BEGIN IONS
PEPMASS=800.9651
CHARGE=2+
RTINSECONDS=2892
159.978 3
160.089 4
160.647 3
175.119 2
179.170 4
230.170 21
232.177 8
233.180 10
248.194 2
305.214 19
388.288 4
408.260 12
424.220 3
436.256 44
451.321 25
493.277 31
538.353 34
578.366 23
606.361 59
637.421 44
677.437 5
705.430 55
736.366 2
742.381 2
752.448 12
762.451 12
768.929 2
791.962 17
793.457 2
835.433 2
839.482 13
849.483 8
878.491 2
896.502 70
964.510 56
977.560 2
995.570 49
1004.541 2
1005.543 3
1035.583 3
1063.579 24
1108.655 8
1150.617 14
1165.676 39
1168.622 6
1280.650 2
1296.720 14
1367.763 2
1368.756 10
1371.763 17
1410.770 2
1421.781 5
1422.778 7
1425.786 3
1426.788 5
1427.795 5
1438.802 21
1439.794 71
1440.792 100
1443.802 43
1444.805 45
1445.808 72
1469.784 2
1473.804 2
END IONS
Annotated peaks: y1 at 451.321, y2 at 538.353, y3 at 637.421, y4 at 752.448, y5 at 839.482, y6 at 896.502, y7 at 995.570, y8 at 1108.655, y9 at 1165.676, b1 at 436.256, b2 at 493.277, b3 at 606.361, b4 at 705.430, b5 at 762.451, b6 at 849.483, b7 at 964.510, b8 at 1063.579, b9 at 1150.617, y6-H2O at 878.491, y7-H2O at 977.560, a1 at 408.260, a3 at 578.366, a4 at 677.437, a8 at 1035.583, precursor-H2O²⁺ at 791.962, whole tag at 305.214
Suggested sequence: [+304.2071]-MGIVGSDVSK[+304.2071]
Certainty: 99%
PTMs: a TMTpro tag on the N-terminus and a TMTpro tag on K10 | Chemical formula: C57[13C]14H123N13[15N]4O21S | Calculated monoisotopic mass: 1599.9151 Da | Mass error: +0.3 ppm | Protein match: Sodium/potassium-transporting ATPase subunit alpha-1 (Atp1a1, Q8VDN2) | Location: 734-743 | Measured neutral mass: 1599.916 Da | Specificity: one end was not made by the enzyme

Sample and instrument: The specimen is from Mus musculus. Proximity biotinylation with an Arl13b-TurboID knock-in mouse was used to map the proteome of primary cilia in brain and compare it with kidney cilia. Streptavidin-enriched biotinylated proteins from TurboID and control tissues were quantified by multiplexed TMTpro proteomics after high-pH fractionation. Sample conditions: extract: streptavidin-enriched biotinylated proteins; fraction: fraction 7. The proteins underwent trypsin digestion. Fragmented by HCD.